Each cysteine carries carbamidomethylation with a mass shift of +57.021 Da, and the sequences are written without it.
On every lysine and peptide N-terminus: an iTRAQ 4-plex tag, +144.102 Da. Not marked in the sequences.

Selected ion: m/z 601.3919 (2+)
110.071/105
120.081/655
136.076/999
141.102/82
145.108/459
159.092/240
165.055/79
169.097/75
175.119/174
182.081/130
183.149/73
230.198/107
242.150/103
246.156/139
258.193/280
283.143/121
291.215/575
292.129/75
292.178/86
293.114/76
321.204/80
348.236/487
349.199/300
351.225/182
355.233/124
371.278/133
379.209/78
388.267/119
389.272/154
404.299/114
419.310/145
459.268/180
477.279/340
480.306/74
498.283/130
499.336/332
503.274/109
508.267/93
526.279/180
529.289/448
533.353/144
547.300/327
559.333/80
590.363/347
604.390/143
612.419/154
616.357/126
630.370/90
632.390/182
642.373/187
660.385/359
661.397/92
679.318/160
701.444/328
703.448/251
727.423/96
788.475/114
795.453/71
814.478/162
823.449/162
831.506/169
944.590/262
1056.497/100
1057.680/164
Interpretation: IIQLIEGK, confident
Molecular formula: C50[13C]6H100N12[15N]2O14
Calculated mass: 1200.7685 Da
Precursor error: +0.6 ppm
Explained intensity: 34%
Bonds covered: 7 of 7
From protein: 3'(2'),5'-bisphosphate nucleotidase 1 (Bpnt1, Q9Z0S1)
Position in protein: 225-232
Observed mass: 1200.769 Da
Residues the ladder does not order: none
Annotated peaks:
110.071/105 ?
120.081/655 ?
136.076/999 ?
141.102/82 ?
145.108/459 cleaved tag
159.092/240 ?
165.055/79 ?
169.097/75 ?
175.119/174 ?
182.081/130 ?
183.149/73 ?
230.198/107 a1
242.150/103 ?
246.156/139 ?
258.193/280 b1
283.143/121 ?
291.215/575 y1
292.129/75 ?
292.178/86 ?
293.114/76 ?
321.204/80 ?
348.236/487 y2
349.199/300 ?
351.225/182 ?
355.233/124 int IQL
371.278/133 b2
379.209/78 ?
388.267/119 ?
389.272/154 ?
404.299/114 ?
419.310/145 ?
459.268/180 y3-H2O
477.279/340 y3
480.306/74 ?
498.283/130 ?
499.336/332 b3
503.274/109 ?
508.267/93 ?
526.279/180 ?
529.289/448 ?
533.353/144 ?
547.300/327 ?
559.333/80 ?
590.363/347 y4
604.390/143 ?
612.419/154 b4
616.357/126 ?
630.370/90 ?
632.390/182 ?
642.373/187 ?
660.385/359 ?
661.397/92 ?
679.318/160 ?
701.444/328 ?
703.448/251 y5
727.423/96 ?
788.475/114 ?
795.453/71 ?
814.478/162 y6-NH3
823.449/162 ?
831.506/169 y6
944.590/262 y7
1056.497/100 ?
1057.680/164 ?

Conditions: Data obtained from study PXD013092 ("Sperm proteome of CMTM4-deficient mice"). Species sampled: Mus musculus. For digestion, trypsin was used. Run on Q Exactive.